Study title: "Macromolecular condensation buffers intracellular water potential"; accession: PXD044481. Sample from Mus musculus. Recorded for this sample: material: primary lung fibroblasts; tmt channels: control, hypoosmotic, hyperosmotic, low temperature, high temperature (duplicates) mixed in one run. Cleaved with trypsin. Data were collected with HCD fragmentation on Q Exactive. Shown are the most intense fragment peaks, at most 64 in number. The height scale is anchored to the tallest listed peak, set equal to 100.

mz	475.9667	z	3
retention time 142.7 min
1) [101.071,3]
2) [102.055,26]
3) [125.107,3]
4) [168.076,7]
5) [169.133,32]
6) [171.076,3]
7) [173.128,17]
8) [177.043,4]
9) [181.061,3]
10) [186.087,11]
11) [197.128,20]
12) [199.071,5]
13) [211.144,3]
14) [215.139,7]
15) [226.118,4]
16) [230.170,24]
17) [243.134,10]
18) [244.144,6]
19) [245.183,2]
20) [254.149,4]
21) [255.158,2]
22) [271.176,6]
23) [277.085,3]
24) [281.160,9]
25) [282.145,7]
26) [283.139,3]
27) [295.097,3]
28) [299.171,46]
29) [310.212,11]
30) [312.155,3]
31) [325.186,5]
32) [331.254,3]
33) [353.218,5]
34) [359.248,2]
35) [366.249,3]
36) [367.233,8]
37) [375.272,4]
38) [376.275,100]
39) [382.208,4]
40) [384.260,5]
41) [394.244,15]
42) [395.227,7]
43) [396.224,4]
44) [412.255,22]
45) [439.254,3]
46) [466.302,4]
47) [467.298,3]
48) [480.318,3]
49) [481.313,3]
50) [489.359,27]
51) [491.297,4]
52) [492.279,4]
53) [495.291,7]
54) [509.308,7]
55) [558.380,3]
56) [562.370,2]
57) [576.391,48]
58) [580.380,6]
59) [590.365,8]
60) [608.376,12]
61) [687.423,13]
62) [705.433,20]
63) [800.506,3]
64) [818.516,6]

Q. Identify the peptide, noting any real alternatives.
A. QGLLPVLESLK(tmt) [99%]

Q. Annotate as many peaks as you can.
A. 376.275 (y1), 489.359 (y2), 245.183 (y2²⁺), 576.391 (y3), 705.433 (y4), 353.218 (y4²⁺), 818.516 (y5), 186.087 (b2), 299.171 (b3), 412.255 (b4), 509.308 (b5), 608.376 (b6), 359.248 (y1-NH3), 558.380 (y3-H2O), 687.423 (y4-H2O), 800.506 (y5-H2O), 168.076 (b2-H2O), 281.160 (b3-H2O), 282.145 (b3-NH3), 394.244 (b4-H2O), 395.227 (b4-NH3), 491.297 (b5-H2O), 492.279 (b5-NH3), 590.365 (b6-H2O), 101.071 (a1), 271.176 (a3), 384.260 (a4), 481.313 (a5), 580.380 (a6), 169.133 (int PV-CO), 197.128 (int PV), 211.144 (int LP), 215.139 (int LE-CO), 243.134 (int LE), 310.212 (int LPV), 439.254 (int PVLE), 102.055 (immonium E), 230.170 (tag ion)

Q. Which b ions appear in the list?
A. b2, b3, b4, b5 and b6.

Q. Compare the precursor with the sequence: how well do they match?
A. The calculated m/z is 475.9675, so the error is -1.6 ppm.

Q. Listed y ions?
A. y1, y2, y3, y4 and y5.